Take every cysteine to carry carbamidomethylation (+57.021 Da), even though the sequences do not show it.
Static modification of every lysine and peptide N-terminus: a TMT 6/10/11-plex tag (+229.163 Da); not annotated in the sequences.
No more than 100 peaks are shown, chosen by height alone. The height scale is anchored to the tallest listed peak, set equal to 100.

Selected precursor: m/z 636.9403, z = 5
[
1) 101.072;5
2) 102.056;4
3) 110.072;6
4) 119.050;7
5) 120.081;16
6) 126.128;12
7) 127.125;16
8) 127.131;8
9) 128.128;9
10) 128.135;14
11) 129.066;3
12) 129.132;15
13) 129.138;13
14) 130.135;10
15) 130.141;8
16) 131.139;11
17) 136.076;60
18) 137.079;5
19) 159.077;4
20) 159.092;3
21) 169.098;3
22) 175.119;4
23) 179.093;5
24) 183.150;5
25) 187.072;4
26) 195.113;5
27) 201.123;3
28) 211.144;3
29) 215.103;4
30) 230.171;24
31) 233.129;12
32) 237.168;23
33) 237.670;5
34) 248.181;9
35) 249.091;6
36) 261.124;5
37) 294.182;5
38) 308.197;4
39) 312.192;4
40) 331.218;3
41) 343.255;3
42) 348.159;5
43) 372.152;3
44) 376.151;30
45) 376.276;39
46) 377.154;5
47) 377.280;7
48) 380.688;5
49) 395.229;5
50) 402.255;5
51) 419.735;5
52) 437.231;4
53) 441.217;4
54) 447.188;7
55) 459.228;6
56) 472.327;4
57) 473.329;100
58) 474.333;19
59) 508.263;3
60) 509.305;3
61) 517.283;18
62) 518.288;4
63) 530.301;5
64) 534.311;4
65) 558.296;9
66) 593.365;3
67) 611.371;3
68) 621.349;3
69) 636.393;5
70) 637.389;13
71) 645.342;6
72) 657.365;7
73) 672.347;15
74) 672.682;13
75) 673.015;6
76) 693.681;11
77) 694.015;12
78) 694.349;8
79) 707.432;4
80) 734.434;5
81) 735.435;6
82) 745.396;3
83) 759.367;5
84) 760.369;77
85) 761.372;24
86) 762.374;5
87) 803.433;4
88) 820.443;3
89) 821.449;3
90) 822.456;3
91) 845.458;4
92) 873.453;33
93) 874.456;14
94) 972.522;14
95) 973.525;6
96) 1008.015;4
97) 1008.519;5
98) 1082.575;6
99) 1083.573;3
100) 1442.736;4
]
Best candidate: TADQDLVVDAGQPLTM(ox)VVPYDAYPK
How sure: 99%
Next best: -
Modified residues: oxidation on M16
Calculated monoisotopic mass: 3179.6466 Da
Error: +5.8 ppm
Intensity explained: 76%
Cleavages seen: 13 of 24
Protein's organism: Mus musculus
Precursor neutral mass: 3179.665 Da
Order not shown by the fragments: V8-Q12, L14-V18, P19-D21, A22-Y23
Explained peaks: y2+ = 473.329, b5+ = 760.369, immonium Y = 136.076, y1+ = 376.276, b6+ = 873.453, int(PYD) = 376.151, cleaved tag = 230.171, b5+ 13C = 761.372, y2++ = 237.168, y2+ 13C = 474.333, b3+ = 517.283, reporter ion = 127.125, reporter ion = 129.132, reporter ion = 128.135, b6+ 13C = 874.456, b7+ = 972.522, reporter ion = 129.138, int(PY-CO) = 233.129, reporter ion = 126.128, reporter ion = 131.139, reporter ion = 130.135, reporter ion = 128.128, int(PLTM(ox)V) = 558.296, reporter ion = 127.131, reporter ion = 130.141, int(PYDA) = 447.188, y1+ 13C = 377.280, int(PLTM(ox)VV) = 657.365, int(PLTM(ox)) = 459.228, int(TM(ox)) = 249.091, b7+ 13C = 973.525, y7+ = 1082.575, b4+ = 645.342, b5+ 13C2 = 762.374, int(TM(ox)V) = 348.159, b2+ = 402.255, int(PYD) 13C = 377.154, immonium Q = 101.072, immonium Y 13C = 137.079, int(PY) = 261.124, int(PLT-H2O) = 294.182, int(PL-CO) = 183.150, y2++ 13C = 237.670, y4+ = 707.432, b3+ 13C = 518.288, a6+ = 845.458, int(PLT) = 312.192, int(AD) = 187.072, int(VD) = 215.103, int(AD-CO) = 159.077, b12+ = 1442.736, y12++ = 821.449, int(AG) = 129.066, b1+ = 331.218, y7+ 13C = 1083.573, int(DAGQ) = 372.152, int(PL) = 211.144

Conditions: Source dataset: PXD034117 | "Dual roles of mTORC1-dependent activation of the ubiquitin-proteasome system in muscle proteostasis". Sampled organism(s): Mus musculus. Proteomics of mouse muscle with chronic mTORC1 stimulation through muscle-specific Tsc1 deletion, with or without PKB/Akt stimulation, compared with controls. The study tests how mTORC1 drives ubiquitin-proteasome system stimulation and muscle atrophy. Conditions of this sample: material: skeletal muscle. Digestion of the proteins employed trypsin. Instrument: Q Exactive HF.